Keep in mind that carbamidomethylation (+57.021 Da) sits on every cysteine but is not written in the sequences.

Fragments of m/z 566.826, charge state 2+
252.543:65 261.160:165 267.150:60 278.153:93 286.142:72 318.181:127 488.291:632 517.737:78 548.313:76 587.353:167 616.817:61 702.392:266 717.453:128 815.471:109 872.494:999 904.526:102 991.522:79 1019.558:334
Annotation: 278.15 = y_2; 488.29 = y_4; 587.35 = y_5; 702.39 = y_6; 815.47 = y_7; 872.49 = y_8; 1019.56 = y_9; 261.16 = b_2; 318.18 = b_3; 286.14 = int GLD
Putative IDs: {"IFGLDVPLMK": "almost certain, 99%"}
Mods: none | Backbone bonds with an ion: 7 of 9 | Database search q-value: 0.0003 | Protein: PrkA protein (prkA, Q1D060) | Residues: 88-97 | Taxon: Myxococcus xanthus

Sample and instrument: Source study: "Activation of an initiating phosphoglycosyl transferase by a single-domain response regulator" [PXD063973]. The analysed material came from Myxococcus xanthus DK 1622. The sample: strain: DK1622 background; material: cells. The protease here was trypsin. Spectra were recorded on Orbitrap Exploris 480 using HCD fragmentation.